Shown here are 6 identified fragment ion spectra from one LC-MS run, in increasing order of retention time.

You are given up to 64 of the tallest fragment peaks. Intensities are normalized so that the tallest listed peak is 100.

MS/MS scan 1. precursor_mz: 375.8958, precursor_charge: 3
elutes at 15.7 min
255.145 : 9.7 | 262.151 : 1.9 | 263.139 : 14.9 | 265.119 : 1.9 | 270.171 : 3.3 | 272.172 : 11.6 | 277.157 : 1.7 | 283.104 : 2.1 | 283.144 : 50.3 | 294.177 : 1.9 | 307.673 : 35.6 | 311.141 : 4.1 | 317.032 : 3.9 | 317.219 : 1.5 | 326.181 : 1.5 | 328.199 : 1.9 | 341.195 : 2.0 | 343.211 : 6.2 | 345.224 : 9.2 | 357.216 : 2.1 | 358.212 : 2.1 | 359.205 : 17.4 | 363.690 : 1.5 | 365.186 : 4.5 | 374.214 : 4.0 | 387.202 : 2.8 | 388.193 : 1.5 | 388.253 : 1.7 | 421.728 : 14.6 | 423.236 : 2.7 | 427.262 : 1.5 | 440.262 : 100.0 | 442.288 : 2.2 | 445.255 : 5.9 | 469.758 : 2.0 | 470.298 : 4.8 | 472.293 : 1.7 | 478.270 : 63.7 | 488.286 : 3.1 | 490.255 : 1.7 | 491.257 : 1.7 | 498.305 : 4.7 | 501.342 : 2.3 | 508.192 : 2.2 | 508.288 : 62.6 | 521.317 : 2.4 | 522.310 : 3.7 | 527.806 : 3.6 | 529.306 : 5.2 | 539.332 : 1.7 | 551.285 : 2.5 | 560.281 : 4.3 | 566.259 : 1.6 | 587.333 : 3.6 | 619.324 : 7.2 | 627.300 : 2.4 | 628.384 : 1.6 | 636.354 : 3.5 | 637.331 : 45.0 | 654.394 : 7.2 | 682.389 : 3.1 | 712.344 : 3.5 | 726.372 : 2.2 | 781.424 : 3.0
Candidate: KLNAAVGIPSR [90%]
Modifications: none; Formula: C49H88N16O14; Precursor mass error: -0.9 ppm; From protein: Alcohol dehydrogenase, iron-containing (MXAN_5629, Q1D0Q5)
What each peak is: 262.151 is y2, 341.195 is y3-H2O, 359.205 is y3, 427.262 is b4, 472.293 is y4, 498.305 is b5, 529.306 is y5, 628.384 is y6, 654.394 is b7, 682.389 is y7-NH3

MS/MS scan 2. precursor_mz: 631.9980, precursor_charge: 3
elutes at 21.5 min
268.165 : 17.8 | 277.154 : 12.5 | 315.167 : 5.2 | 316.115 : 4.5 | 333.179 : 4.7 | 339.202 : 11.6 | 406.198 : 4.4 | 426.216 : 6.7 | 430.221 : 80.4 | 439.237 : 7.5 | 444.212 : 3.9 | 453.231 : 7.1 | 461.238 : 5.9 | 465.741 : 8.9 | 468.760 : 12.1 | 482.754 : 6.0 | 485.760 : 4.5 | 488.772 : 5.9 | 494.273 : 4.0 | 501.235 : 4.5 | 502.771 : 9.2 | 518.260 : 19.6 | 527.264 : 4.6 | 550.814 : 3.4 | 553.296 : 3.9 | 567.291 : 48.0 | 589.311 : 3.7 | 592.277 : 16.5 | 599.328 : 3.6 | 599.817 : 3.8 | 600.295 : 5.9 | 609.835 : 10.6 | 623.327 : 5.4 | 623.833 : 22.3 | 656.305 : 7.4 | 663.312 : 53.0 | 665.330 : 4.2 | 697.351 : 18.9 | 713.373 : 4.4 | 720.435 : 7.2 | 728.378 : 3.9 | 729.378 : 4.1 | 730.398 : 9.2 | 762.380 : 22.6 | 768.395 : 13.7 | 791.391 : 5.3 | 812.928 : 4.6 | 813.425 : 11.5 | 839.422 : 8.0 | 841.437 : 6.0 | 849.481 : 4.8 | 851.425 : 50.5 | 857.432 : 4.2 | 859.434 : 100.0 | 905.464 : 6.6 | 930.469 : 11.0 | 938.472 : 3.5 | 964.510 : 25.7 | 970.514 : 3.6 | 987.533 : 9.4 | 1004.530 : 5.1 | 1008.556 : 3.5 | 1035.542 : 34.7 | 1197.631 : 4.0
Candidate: DAEGKPVPGLAPVAMQEGK [99%]
Modifications: none; Formula: C82H136N22O27S; Precursor mass error: +2.9 ppm; From protein: NADH:ubiquinone reductase (non-electrogenic) (MXAN_1442, Q1DCC4)
What each peak is: 268.165 is int PGL, 315.167 is y3-H2O, 316.115 is b3, 333.179 is y3, 339.202 is int PGLA, 426.216 is b9++, 430.221 is y8++, 444.212 is y4-NH3, 461.238 is y4, 465.741 is y9++, 482.754 is b10++, 501.235 is b5, 527.264 is int PVAMQ, 592.277 is y5, 656.305 is int PVAMQE, 663.312 is y6, 697.351 is b7, 762.380 is y7, 851.425 is b9, 859.434 is y8, 930.469 is y9, 964.510 is b10, 1035.542 is b11, 1197.631 is y12

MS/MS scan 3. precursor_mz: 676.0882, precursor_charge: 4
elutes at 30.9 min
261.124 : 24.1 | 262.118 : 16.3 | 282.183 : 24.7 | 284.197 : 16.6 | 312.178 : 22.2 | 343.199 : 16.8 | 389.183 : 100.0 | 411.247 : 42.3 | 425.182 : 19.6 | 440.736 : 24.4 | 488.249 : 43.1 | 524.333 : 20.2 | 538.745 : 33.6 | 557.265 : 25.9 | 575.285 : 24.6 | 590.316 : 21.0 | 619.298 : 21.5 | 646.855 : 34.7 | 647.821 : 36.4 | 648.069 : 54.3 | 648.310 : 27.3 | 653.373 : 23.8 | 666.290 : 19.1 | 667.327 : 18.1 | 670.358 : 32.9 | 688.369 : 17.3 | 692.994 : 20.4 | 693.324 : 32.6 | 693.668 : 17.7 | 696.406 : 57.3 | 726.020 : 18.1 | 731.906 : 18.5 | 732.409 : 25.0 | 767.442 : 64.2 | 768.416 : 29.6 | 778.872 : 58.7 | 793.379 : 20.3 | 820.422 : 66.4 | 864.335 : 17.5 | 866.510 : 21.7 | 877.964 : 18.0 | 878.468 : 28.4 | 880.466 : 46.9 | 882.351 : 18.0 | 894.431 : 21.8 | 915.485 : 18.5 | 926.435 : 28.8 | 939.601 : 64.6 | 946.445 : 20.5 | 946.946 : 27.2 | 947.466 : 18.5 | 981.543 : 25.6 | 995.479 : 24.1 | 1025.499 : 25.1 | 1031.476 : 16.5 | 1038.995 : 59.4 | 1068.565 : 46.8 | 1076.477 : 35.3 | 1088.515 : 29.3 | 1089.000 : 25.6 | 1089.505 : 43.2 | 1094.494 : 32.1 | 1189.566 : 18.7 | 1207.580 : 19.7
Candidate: LPLAMVGGASTFPKDGEDFDELVHR [90%]
Modifications: none; Formula: C120H185N31O38S; Precursor mass error: +0.7 ppm; From protein: Response regulator/GGDEF/GAF domain protein (MXAN_5053, Q1D2B5)
What each peak is: 282.183 is int PLA, 312.178 is y2, 411.247 is y3, 488.249 is int FPKD, 524.333 is y4, 647.821 is y24++++, 648.069 is y24++++ iso1, 653.373 is y5, 666.290 is y11++, 692.994 is y19+++, 693.324 is y19+++ iso1, 726.020 is y20+++, 778.872 is y13++, 793.379 is y22+++, 894.431 is y15-NH3++, 915.485 is y7, 946.445 is y16++, 946.946 is y16++ iso1, 1038.995 is y19++, 1088.515 is y20++, 1089.505 is b21++, 1189.566 is y22++
Likely also present: LGISDVAPDLVPR [z=2] - 284.197 is b3, 696.406 is y6, 767.442 is y7, 866.510 is y8, 981.543 is y9, 1068.565 is y10

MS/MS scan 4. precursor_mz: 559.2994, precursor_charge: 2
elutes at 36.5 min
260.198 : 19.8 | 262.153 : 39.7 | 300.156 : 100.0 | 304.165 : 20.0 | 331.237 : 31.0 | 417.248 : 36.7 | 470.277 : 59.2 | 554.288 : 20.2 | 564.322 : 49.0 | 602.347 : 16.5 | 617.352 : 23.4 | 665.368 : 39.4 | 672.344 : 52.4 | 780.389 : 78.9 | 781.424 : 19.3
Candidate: [-17.0265]-QLIDTFIER [99%]
Modifications: cyclisation to pyroglutamate on the N-terminus; Formula: C51H80N12O16; Precursor mass error: +2.4 ppm; From protein: NAD-capped RNA hydrolase NudC (nudC, Q1DF24)
What each peak is: 304.165 is y2, 417.248 is y3, 554.288 is b5, 564.322 is y4, 665.368 is y5, 780.389 is y6

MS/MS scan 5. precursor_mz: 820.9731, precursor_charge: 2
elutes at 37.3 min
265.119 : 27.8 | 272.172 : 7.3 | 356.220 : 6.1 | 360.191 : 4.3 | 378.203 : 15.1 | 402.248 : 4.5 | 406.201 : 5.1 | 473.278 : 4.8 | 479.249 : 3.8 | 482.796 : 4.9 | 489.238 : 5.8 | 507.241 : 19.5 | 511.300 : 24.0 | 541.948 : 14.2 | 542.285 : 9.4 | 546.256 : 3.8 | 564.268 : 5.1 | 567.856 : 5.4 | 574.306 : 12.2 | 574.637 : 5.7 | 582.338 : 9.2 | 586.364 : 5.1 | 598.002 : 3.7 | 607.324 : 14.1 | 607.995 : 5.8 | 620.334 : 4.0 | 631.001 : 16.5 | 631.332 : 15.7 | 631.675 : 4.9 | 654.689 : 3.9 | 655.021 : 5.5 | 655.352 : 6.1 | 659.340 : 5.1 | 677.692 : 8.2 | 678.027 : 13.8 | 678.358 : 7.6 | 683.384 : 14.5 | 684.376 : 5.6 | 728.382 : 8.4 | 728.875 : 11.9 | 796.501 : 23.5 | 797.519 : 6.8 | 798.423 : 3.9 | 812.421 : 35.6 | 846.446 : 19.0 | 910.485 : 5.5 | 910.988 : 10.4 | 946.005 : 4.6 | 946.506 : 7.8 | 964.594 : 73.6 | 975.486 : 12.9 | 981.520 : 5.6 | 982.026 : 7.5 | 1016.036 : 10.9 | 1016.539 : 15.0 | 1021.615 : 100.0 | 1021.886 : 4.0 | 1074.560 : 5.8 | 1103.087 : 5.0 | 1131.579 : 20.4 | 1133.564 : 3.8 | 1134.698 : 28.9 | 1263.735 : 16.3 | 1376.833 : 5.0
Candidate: TYLELGPAPILAGIGR [99%]
Modifications: none; Formula: C76H125N19O21; Precursor mass error: +1.2 ppm; From protein: Polyketide synthase (MXAN_4297, Q1D4F1)
What each peak is: 265.119 is b2, 356.220 is int LEL, 360.191 is b3-H2O, 378.203 is b3, 402.248 is y4, 473.278 is y5, 479.249 is a4, 482.796 is y10++, 489.238 is b4-H2O, 507.241 is b4, 567.856 is y12++, 586.364 is y6, 620.334 is b5, 659.340 is b6-H2O, 796.501 is y8, 964.594 is y10, 1021.615 is y11, 1134.698 is y12, 1263.735 is y13, 1376.833 is y14
Likely also present: RGQGPETTIVHHAAPAPVAASVGVEYTAPAAPR [z=4] - 272.172 is y2, 511.300 is y5, 582.338 is y6, 683.384 is y7, 846.446 is y8, 975.486 is y9, 1074.560 is y10, 1131.579 is y11

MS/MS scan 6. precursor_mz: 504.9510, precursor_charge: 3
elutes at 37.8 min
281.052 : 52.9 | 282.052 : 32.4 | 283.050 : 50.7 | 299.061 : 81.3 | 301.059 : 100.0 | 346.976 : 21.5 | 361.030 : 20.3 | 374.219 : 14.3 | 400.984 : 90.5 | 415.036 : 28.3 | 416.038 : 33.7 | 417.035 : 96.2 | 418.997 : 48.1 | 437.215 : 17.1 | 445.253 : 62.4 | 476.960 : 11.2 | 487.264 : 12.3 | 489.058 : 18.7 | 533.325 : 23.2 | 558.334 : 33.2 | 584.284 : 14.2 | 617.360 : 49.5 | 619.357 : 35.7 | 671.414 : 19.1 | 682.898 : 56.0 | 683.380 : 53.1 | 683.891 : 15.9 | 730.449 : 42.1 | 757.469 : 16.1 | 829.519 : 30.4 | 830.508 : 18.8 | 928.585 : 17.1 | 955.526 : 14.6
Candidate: LGLQDVTDLLAQAR [90%]
Modifications: none; Formula: C65H113N19O22; Precursor mass error: +0.3 ppm; From protein: GSPII_E domain/HD domain/response regulator (MXAN_2807, Q1D8J9)
What each peak is: 374.219 is y3, 445.253 is y4, 558.334 is y5, 671.414 is y6, 955.526 is b9

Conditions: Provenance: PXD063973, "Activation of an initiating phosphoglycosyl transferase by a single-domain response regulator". The sample analysed here came from Myxococcus xanthus DK 1622. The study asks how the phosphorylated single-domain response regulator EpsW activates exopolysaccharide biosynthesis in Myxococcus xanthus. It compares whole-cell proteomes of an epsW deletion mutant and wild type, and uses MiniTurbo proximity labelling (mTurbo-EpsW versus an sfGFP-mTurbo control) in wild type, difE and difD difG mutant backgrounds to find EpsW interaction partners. The sample: strain: DK1622 background; material: cells. Peptides were produced with trypsin as the protease. Acquired on Orbitrap Exploris 480 with HCD.